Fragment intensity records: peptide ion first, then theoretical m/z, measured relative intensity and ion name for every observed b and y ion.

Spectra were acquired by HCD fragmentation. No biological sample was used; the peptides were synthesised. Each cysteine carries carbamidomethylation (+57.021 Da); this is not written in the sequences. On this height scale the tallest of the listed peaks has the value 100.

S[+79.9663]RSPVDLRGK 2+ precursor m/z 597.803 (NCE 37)
147.113	5	y1
204.134	5	y2
360.235	2	y3
392.737	4	y7++
473.319	100	y4
514.304	18	y9++
588.346	5	y5
687.415	3	y6
784.468	17	y7
871.500	14	y8

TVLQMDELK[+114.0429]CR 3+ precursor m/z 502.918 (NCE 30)
175.119	14	y1
201.123	73	b2
289.147	4	y3++
314.207	5	b3
335.150	48	y2
345.689	6	y4++
410.211	2	y5++
442.266	5	b4
467.724	5	y6++
533.244	35	y7++
573.307	3	b5
577.287	68	y3
597.274	21	y8++
653.816	35	y9++
690.372	36	y4
703.350	2	y10++
817.376	2	b7
819.414	26	y5
934.441	51	y6
1065.482	100	y7
1193.540	5	y8

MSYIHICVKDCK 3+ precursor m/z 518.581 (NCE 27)
147.113	2	y1
219.080	9	b2
307.143	22	y2
382.143	3	b3
405.186	1	y6++
422.170	4	y3
461.728	4	y7++
530.257	30	y8++
550.265	3	y4
586.799	18	y9++
624.299	8	b10++
632.286	1	b5
649.334	2	y5
668.331	37	y10++
711.847	100	y11++
809.364	9	y6
922.448	8	y7
1059.507	4	y8

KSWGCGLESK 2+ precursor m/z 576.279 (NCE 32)
147.113	23	y1
216.134	28	b2
234.145	63	y2
363.187	13	y3
402.214	5	b3
459.235	4	b4
468.716	3	y8++
476.271	5	y4
533.293	16	y5
619.266	4	b5
676.287	8	b6
693.324	15	y6
750.345	59	y7
789.371	13	b7
918.414	29	b8
936.424	58	y8
1005.446	19	b9
1023.456	100	y9

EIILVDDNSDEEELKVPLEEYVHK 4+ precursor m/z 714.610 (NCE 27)
147.113	28	y1
243.134	100	b2
284.172	17	y2
356.218	62	b3
469.302	25	b4
507.766	56	y8++
546.303	9	y4
557.301	28	y9++
568.370	10	b5
648.658	11	y16+++
675.346	13	y5
677.890	13	y11++
742.411	10	y12++
763.357	31	y19+++
796.380	36	y20+++
804.389	15	y6
806.933	25	y13++
834.075	16	y21+++
871.454	18	y14++
917.473	9	y7
928.967	35	y15++
972.483	39	y16++
999.499	11	b9
1014.525	90	y8
1029.505	20	y17++
1087.018	27	y18++
1113.594	16	y9
1144.532	96	y19++
1194.066	22	y20++
1243.569	9	b11

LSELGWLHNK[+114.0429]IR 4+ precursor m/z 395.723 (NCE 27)
175.119	22	y1
201.123	37	b2
261.152	3	y5+++
288.203	25	y2
330.166	8	b3
360.874	2	y7+++
391.225	46	y5++
443.250	4	b4
447.767	54	y6++
530.341	9	y3
540.807	41	y7++
569.317	100	y8++
625.859	80	y9++
644.384	43	y4
690.381	6	y10++
781.443	37	y5
894.527	12	y6

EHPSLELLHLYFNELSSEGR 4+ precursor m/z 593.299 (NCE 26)
224.611	2	y4++
232.140	7	y2
267.109	21	b2
268.127	4	y5++
324.669	3	y6++
361.183	7	y3
448.215	24	y4
528.777	2	b9++
535.247	100	y5
574.954	2	b14+++
585.319	5	b10++
641.660	1	b16+++
648.331	14	y6
666.851	16	b11++
693.320	1	b6
740.385	12	b12++
777.374	2	y7
797.407	21	b13++
806.404	1	b7
839.433	2	y14++
861.928	46	b14++
918.470	2	b15++
919.488	2	b8
1169.631	1	b10

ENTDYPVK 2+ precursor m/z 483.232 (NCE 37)
147.113	55	y1
244.093	4	b2
246.181	22	y2
343.234	100	y3
506.297	40	y4
621.324	11	y5
722.372	10	y6
836.415	2	y7

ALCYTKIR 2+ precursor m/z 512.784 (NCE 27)
175.119	9	y1
185.128	19	b2
288.203	5	y2
340.708	1	y5++
345.159	19	b3
416.298	7	y3
420.723	100	y6++
477.266	30	y7++
508.222	1	b4
517.346	26	y4
609.270	1	b5
680.409	46	y5
840.440	69	y6
850.449	3	b7